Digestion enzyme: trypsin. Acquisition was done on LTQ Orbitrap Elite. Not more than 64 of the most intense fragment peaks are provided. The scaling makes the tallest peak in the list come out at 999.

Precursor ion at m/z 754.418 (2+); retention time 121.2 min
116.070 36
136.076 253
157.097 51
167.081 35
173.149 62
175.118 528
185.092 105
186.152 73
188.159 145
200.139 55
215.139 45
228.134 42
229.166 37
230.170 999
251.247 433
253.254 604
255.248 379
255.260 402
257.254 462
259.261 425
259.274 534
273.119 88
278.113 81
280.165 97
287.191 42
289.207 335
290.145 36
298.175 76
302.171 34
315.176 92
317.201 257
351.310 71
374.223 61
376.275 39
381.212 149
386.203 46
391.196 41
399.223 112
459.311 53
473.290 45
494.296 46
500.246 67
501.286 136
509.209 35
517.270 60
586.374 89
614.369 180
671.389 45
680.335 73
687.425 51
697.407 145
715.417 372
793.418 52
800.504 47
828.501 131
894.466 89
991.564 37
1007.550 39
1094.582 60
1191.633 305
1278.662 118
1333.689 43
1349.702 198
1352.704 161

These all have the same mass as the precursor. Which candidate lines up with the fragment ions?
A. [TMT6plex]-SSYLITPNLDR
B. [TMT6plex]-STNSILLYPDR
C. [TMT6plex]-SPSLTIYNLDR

C, sequence [TMT6plex]-SPSLTIYNLDR. For the b and y ions, the match counts are 6 for A, 4 for B and 15 for C.

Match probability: 99%
Fragment assignments: 175.118 (y1 +R), 290.145 (y2 +D), 517.270 (y4 +NL), 680.335 (y5 +Y), 793.418 (y6 +I), 894.466 (y7 +T), 1007.550 (y8 +L), 1094.582 (y9 +S), 1191.633 (y10 +P), 317.201 (b1 +[TMT6plex]-S), 501.286 (b3 +PS), 614.369 (b4 +L), 715.417 (b5 +T), 828.501 (b6 +I), 991.564 (b7 +Y), 273.119 (y2-NH3), 386.203 (y3-NH3), 500.246 (y4-NH3), 697.407 (b5-H2O), 289.207 (a1), 473.290 (a3), 586.374 (a4), 687.425 (a5), 800.504 (a6), 280.165 (int. PSL-H2O), 298.175 (int. PSL), 302.171 (int. SLT), 391.196 (int. IYN), 399.223 (int. PSLT), 136.076 (imm(Y)), 230.170 (tag ion)